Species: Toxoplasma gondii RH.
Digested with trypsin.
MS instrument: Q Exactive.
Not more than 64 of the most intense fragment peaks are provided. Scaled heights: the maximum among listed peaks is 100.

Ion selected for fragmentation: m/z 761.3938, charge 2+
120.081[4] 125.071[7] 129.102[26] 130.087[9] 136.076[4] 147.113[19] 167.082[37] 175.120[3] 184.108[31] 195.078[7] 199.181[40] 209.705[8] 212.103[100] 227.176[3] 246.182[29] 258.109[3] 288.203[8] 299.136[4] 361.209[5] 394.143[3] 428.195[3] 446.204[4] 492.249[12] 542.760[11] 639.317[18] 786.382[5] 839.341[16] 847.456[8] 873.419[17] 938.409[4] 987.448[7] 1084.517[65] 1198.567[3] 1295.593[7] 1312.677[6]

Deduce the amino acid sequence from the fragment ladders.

Given a precursor m/z of 761.3938 and a charge of 2+, the neutral mass equals 1520.773 Da.

y ions in order from the C-terminus, measured from water plus a proton (19.018):
y1 147.113: +128.095 = K
y2 246.182: +99.069 = V
y3 361.209: +115.027 = D
y4 492.249: +131.040 = M
y5 639.317: +147.068 = F
y6 786.382: +147.065 = F
y7 873.419: +87.037 = S
y8 987.448: +114.029 = N
y9 1084.517: +97.069 = P
y10 1198.567: +114.050 = N
Whole peptide (MH+) minus the last y ion: 323.21 = a gap (residues unknown)

Sequence with mass gaps: [323.21]NPNSFFMDVK.

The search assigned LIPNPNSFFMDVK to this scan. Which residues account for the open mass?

LIP weighs 323.221, for the gap of 323.21.
Its calculated mass is 1520.770 Da, and the precursor gives 1520.773.

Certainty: near certain
Identified fragments: 212.103: int. PN, 1084.517: y9, 199.181: a2, 184.108: int. PN-CO, 246.182: y2, 129.102: y1-H2O, 147.113: y1, 639.317: y5, 873.419: y7, 492.249: y4, 542.760: y9^2, 130.087: y1-NH3, 987.448: y8, 1295.593: y11, 786.382: y6, 361.209: y3, 120.081: immonium F, 446.204: int. PNSF, 299.136: int. PNS, 1198.567: y10, 394.143: int. FMD, 227.176: b2